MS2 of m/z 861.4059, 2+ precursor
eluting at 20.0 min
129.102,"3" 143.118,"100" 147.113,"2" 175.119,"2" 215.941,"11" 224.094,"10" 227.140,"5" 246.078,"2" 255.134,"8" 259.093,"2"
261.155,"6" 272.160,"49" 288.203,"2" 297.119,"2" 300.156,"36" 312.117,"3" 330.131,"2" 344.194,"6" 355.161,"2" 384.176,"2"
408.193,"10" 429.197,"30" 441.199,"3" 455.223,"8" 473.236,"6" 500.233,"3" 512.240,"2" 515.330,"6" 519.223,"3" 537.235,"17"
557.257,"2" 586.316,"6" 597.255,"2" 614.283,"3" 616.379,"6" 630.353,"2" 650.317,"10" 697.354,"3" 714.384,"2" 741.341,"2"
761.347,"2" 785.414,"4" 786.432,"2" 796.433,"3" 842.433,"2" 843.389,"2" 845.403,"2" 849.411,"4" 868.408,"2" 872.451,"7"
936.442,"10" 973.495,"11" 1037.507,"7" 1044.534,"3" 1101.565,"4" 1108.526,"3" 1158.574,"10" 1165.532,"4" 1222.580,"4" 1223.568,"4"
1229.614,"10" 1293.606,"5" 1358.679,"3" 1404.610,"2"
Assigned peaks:
* 147.113 = y1 +K
* 261.155 = y2 +N
* 408.193 = y3 +M(+15.99)
* 537.235 = y4 +E
* 650.317 = y5 +I
* 849.411 = y7 +AQ
* 936.442 = y8 +S
* 1037.507 = y9 +T
* 1108.526 = y10 +A
* 1165.532 = y11 +G
* 1222.580 = y12 +G
* 1293.606 = y13 +A
* 300.156 = b2 +(+57.02)-LE
* 429.197 = b3 +E
* 500.233 = b4 +A
* 557.257 = b5 +G
* 614.283 = b6 +G
* 129.102 = y1-H2O
* 344.194 = y3-CH4SO
* 473.236 = y4-CH4SO
* 519.223 = y4-H2O
* 586.316 = y5-CH4SO
* 761.347 = y6-NH3
* 785.414 = y7-CH4SO
* 872.451 = y8-CH4SO
* 973.495 = y9-CH4SO
* 1044.534 = y10-CH4SO
* 1158.574 = y12-CH4SO
* 1229.614 = y13-CH4SO
* 143.118 = a1
* 272.160 = a2
* 259.093 = internal EE
* 312.117 = internal EEA-H2O
* 330.131 = internal EEA
Ranked matches:
* (+57.02)-LEEAGGATSAQIEM(+15.99)NK | 0.70
Measured neutral mass: 1720.797 Da

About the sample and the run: The material is from Mus musculus. Experimental condition: strain: C57BL/6; material: knee joint cartilage; health: osteoarthritis (anterior cruciate ligament transection). The peptides result from digestion with trypsin. Instrument for these spectra: Q Exactive HF.